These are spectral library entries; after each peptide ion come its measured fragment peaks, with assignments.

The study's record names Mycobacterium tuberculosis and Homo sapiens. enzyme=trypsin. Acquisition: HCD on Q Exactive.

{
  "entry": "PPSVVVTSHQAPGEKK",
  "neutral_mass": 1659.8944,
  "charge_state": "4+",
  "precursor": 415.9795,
  "moz": [110.071, 120.080, 129.102, 130.086, 147.112, 155.081, 157.097, 159.112, 173.128, 175.118, 185.092, 188.077, 195.112, 200.077, 225.098, 227.175, 229.102, 240.134, 243.084, 266.123, 272.109, 275.207, 282.144, 284.122, 284.159, 344.141, 353.217, 363.202, 381.212, 412.217, 447.743, 452.288, 454.202, 461.271, 480.281, 525.237, 541.780, 558.323, 629.357, 740.390],
  "height": [600, 116, 999, 243, 290, 99, 100, 283, 84, 337, 142, 111, 101, 184, 183, 129, 95, 119, 97, 112, 508, 173, 221, 152, 82, 148, 363, 90, 728, 119, 180, 180, 95, 116, 406, 86, 88, 335, 163, 90],
  "ion": ["immonium H", "", "y1-H2O", "y1-NH3", "y1", "internal PG", "internal PS-CO", "", "", "", "internal PS", "", "b2", "", "internal SH", "", "", "", "", "internal HQ", "", "y2", "b3", "internal PGE", "internal PSV", "", "a4", "b4-H2O", "b4", "internal PGEK", "y8++", "a5", "internal TSHQ", "y4", "b5", "", "y10++", "y5", "y6", "y7-NH3"]
}
Confidence in the match: secure, 99%

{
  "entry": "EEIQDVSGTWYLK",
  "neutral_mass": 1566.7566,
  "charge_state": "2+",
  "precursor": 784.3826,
  "moz": [101.071, 102.055, 120.080, 129.102, 130.086, 131.070, 133.085, 136.075, 147.101, 147.112, 159.091, 171.112, 175.118, 201.123, 215.138, 231.096, 232.140, 241.081, 242.148, 244.092, 247.109, 259.091, 260.194, 271.139, 357.174, 423.257, 571.803, 609.333, 767.406, 800.423, 854.440, 913.495, 953.491, 984.538, 1057.520, 1068.539, 1085.577, 1179.575, 1196.587, 1198.651],
  "height": [481, 348, 958, 627, 247, 243, 218, 957, 213, 507, 418, 276, 497, 288, 287, 521, 452, 423, 400, 248, 258, 999, 241, 358, 439, 224, 304, 337, 496, 966, 921, 338, 289, 333, 276, 471, 369, 293, 250, 369],
  "ion": ["immonium Q", "a1", "", "y1-H2O", "y1-NH3", "", "", "immonium Y", "", "y1", "immonium W", "", "", "", "", "a2", "", "b2-H2O", "internal IQ", "internal QD", "", "b2", "y2", "", "internal IQD", "y3", "", "y4", "y6", "", "y7", "", "y8", "", "", "y9", "", "y10-NH3", "y10", ""]
}
Confidence in the match: secure, 99%

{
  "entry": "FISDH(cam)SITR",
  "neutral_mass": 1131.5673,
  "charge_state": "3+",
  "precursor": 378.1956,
  "moz": [101.071, 103.054, 110.071, 112.087, 115.050, 116.071, 119.049, 120.081, 129.102, 130.065, 130.086, 132.080, 136.075, 143.118, 147.112, 158.093, 159.091, 163.086, 167.092, 170.060, 173.128, 175.119, 181.096, 183.149, 187.086, 191.118, 201.123, 204.134, 226.155, 233.165, 244.165, 246.123, 259.140, 301.187, 335.684, 436.713, 446.294, 466.241, 476.282, 537.276],
  "height": [49, 52, 219, 42, 102, 41, 60, 999, 310, 51, 122, 188, 477, 40, 144, 68, 87, 52, 188, 77, 90, 245, 76, 50, 101, 93, 46, 81, 64, 100, 82, 105, 51, 121, 80, 138, 38, 42, 133, 117],
  "ion": ["", "", "immonium H", "immonium R-NH3", "", "", "", "immonium F", "", "", "", "", "", "", "", "y1-NH3", "", "", "", "", "", "y1", "", "", "", "", "", "", "", "a2", "", "", "y2-NH3", "", "y5++", "y7++", "", "", "y4", ""]
}
Confidence in the match: probable, 85%

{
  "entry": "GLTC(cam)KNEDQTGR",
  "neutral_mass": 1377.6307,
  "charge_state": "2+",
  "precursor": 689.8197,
  "moz": [119.081, 129.102, 133.042, 143.117, 171.112, 175.118, 226.153, 232.139, 254.149, 262.084, 271.122, 271.176, 272.106, 272.158, 289.133, 333.186, 390.179, 414.181, 444.220, 461.245, 474.226, 504.730, 554.244, 576.273, 595.757, 604.768, 661.315, 672.301, 674.324, 680.815, 681.311, 705.312, 802.330, 819.356, 821.353, 930.424, 947.453, 1090.457, 1107.478, 1208.528],
  "height": [173, 370, 132, 420, 288, 164, 65, 76, 88, 213, 35, 107, 86, 141, 173, 145, 60, 73, 90, 479, 148, 43, 225, 215, 67, 527, 35, 78, 38, 128, 167, 320, 74, 999, 69, 37, 452, 82, 328, 179],
  "ion": ["", "", "immonium C(cam)", "a2", "b2", "y1", "", "y2", "b3-H2O", "internal TC(cam)", "", "", "", "b3", "internal C(cam)K", "y3", "internal TC(cam)K", "b4-H2O", "y4-NH3", "y4", "y8++", "", "y9++", "y5", "y10-H2O++", "y10++", "y11++", "", "b6", "p-H2O++", "p-NH3++", "y6", "y7-NH3", "y7", "", "y8-NH3", "y8", "y9-NH3", "y9", "y10"]
}
Confidence in the match: secure, 99%